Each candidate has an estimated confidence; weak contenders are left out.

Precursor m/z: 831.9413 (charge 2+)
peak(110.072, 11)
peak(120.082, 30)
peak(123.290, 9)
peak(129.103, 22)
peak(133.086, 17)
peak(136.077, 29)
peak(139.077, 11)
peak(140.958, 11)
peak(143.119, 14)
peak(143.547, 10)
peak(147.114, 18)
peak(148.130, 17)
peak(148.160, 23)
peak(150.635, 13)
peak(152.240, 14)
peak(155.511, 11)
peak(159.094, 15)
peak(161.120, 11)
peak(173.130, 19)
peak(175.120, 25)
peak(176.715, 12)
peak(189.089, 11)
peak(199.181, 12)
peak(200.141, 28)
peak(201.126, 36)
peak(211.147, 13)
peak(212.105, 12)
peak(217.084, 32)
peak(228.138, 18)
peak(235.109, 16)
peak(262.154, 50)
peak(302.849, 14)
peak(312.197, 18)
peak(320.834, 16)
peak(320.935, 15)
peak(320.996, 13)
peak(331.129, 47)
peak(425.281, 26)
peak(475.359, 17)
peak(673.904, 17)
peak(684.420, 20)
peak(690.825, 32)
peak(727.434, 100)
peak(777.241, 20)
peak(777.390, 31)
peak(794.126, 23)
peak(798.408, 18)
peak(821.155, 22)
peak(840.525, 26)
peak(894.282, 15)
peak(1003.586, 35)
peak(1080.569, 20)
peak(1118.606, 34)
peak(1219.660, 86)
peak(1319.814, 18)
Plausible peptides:
1. SENITDYIPVVAWR, confident
Elemental formula: C76H115N19O23; Intensity explained: 35%; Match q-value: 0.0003; Residues the ladder does not order: S1-E2, P9-W13
Matched peaks: immonium Y at 136.08 | immonium W at 159.09 | y1 at 175.12 | a2 at 189.09 | b2 at 217.08 | b3 at 331.13 | y6 at 727.43 | y7 at 840.53 | y8 at 1003.59 | y9 at 1118.61 | y10 at 1219.66

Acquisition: The peptides result from digestion with trypsin. Peptides were fragmented with HCD and the spectra were recorded on Orbitrap Fusion.